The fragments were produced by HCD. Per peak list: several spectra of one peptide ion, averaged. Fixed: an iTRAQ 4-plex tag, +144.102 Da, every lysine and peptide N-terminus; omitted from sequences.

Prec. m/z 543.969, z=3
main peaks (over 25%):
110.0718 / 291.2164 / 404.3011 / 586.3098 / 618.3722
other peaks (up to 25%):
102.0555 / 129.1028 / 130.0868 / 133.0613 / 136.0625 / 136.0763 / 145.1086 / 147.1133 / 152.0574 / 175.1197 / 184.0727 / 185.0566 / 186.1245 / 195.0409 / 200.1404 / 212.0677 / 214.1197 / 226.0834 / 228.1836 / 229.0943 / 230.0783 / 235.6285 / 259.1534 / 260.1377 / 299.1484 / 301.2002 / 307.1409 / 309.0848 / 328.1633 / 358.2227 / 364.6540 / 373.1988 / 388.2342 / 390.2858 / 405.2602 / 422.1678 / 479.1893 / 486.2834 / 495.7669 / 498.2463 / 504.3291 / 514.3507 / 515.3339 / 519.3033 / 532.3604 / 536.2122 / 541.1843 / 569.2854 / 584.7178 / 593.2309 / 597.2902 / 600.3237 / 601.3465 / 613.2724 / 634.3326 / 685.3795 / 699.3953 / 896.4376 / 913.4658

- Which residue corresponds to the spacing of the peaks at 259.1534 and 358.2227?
  Observed difference: 99.0693. Matching residue: valine (V). Residue mass: 99.0684.

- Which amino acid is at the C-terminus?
  Residue: lysine (K).

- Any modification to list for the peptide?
  No modification to report.

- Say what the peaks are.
  291.2164,y1
586.3098,b4
618.3722,y4
685.3795,b5
145.1086,whole tag
390.2858,y2
259.1534,b1
504.3291,y3
601.3465,y4-NH3
913.4658,b7
358.2227,b2
896.4376,b7-NH3
328.1633,int VNN
569.2854,b4-NH3

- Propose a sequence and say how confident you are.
  NVNNVNNVNNVK
Estimated probability: 99%

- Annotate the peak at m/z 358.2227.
  At m/z 358.2227 the ion is b2, which denotes the first 2 residues (NV), charge 1+.

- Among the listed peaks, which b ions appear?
  b1, b2, b4, b5 and b7.

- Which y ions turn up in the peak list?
  y1, y2, y3 and y4.